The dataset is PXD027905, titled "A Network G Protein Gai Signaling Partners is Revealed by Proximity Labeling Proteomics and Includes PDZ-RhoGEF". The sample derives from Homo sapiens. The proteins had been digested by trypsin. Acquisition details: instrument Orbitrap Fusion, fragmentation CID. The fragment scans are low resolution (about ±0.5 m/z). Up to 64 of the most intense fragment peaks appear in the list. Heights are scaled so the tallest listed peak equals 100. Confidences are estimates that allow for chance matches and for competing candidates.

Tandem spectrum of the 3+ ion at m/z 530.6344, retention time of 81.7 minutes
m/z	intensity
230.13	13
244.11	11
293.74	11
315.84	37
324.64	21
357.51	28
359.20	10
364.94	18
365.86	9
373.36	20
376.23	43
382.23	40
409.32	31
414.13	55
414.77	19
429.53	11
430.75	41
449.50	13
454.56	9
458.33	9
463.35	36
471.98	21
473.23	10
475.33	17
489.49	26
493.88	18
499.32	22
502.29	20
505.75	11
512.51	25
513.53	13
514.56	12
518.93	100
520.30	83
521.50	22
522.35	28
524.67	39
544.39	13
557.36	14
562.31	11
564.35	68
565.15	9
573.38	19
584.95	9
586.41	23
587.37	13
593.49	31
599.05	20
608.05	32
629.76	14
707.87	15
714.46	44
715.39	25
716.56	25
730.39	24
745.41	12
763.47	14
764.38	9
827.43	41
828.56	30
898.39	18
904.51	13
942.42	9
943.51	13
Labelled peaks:
376.23,y1
382.23,y5²⁺
414.13,b5²⁺
463.35,y2
471.98,b6²⁺
520.30,y3
524.67,prec-H2O³⁺
564.35,b8²⁺
586.41,b3
608.05,b9²⁺
714.46,b4
715.39,b4 13C
763.47,y5
764.38,y5 13C
827.43,b5
942.42,b6
Candidates:
- [TMT6plex]-INEQIDQGSK[TMT6plex] (prob. 0.99)
Calculated mass: 1588.8826 Da; Share of listed intensity explained: 38%; Bonds covered: 7 of 9; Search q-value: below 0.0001; From protein: Microtubule-actin cross-linking factor 1, isoforms 6/7 (MACF1, O94854); Residues: 44-53; Protein's organism: Homo sapiens